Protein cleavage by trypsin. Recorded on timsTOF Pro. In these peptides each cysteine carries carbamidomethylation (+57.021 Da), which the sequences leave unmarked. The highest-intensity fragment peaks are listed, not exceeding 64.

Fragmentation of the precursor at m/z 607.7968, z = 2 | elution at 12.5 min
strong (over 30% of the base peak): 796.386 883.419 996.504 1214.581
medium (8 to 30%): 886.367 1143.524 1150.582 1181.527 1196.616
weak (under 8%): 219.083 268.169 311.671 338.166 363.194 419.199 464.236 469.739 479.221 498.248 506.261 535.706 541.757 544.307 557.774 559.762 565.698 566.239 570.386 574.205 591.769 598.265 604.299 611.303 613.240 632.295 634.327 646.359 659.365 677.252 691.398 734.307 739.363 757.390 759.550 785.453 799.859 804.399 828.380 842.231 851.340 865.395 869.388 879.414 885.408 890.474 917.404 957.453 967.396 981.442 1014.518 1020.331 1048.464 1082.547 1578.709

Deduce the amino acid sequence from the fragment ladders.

Precursor record: m/z 607.7968 | charge 2+ | neutral mass 1213.579 Da.

The y ladder begins at 19.018 (water plus a proton) and is read from the C-terminus:
y ion 363.194: +344.176 = residues left unassigned
y ion 464.236: +101.042 = T
y ion 611.303: +147.067 = F
y ion 739.363: +128.060 = Q
y ion 796.386: +57.023 = G
y ion 883.419: +87.033 = S
y ion 996.504: +113.085 = L/I
y ion 1143.524: +147.020 = M(+15.99)
Last y ion to MH+: 71.06 = A

Here is the b series, read from the N-terminus and starting from a proton (1.007):
b2 219.083: +218.076 = a gap that fits A + M(+15.99), or M + S (order open)
b4 419.199: +200.116 = a gap that fits L/I + S, or T + V (order open)
b ion 981.442: +562.243 = residues left unassigned
Going from the last b ion to the whole peptide (MH+ minus water): 215.13 = a gap that fits K + S (order open)

b 981.442 plus y 363.194 differs from the neutral mass plus two protons by 129.04 = E

These steps get as far as AM[+15.9949]LSGQFTE<gap 215.13>, leaving the gaps open. I and L are not distinguished.

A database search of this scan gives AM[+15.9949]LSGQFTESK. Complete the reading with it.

215.13: SK, 215.127 by calculation
Its calculated mass is 1213.565 Da, and the precursor gives 1213.579.

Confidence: near certain, 99%
Fragment matches:
m/z 219.083: b2
m/z 268.169: b3-CH4SO
m/z 363.194: y3
m/z 419.199: b4
m/z 464.236: y4
m/z 611.303: y5
m/z 734.307: b7-NH3
m/z 739.363: y6
m/z 796.386: y7
m/z 865.395: y8-H2O
m/z 883.419: y8
m/z 981.442: b9
m/z 996.504: y9
m/z 1143.524: y10
m/z 1214.581: precursor